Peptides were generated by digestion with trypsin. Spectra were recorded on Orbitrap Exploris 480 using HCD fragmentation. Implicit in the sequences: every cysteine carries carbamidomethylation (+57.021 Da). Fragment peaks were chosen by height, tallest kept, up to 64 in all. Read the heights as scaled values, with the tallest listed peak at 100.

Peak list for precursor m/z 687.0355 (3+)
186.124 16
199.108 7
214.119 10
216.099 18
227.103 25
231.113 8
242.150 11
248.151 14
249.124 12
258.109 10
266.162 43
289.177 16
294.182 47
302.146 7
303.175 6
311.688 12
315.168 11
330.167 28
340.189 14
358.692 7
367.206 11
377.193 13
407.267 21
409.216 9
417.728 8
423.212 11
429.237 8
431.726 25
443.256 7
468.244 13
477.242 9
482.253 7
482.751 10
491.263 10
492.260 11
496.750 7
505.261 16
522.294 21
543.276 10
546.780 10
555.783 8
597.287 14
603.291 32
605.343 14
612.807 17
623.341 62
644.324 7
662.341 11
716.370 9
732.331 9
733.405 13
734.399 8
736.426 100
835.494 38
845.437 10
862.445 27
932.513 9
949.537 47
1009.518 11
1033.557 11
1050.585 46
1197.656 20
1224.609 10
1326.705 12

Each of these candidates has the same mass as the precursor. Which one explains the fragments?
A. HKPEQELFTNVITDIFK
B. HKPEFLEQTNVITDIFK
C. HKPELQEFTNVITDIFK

It's C: HKPELQEFTNVITDIFK.

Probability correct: 99%
What each peak is: 186.12 int NV-28, 199.11 int PE-28, 214.12 int NV, 216.10 int TN, 227.10 int PE, 231.11 int FT-18, 242.15 int LQ, 248.15 b2-18, 249.12 int FT, 258.11 int QE, 266.16 b2, 294.18 y2, 303.18 b5(2+), 315.17 int TNV, 330.17 int ITD, 340.19 int PEL, 358.69 b6-17(2+), 367.21 b6(2+), 407.27 y3, 423.21 b7-17(2+), 429.24 int VITD, 431.73 b7(2+), 468.24 int PELQ, 492.26 b4, 496.75 b8-17(2+), 505.26 b8(2+), 522.29 y4, 546.78 b9-18(2+), 555.78 b9(2+), 597.29 int PELQE, 605.34 b5, 612.81 b10(2+), 623.34 y5, 662.34 b11(2+), 716.37 b6-17, 733.41 b6, 736.43 y6, 835.49 y7, 862.45 b7, 932.51 y8-17, 949.54 y8, 1009.52 b8, 1033.56 y9-17, 1050.59 y9, 1197.66 y10, 1224.61 b10, 1326.71 y11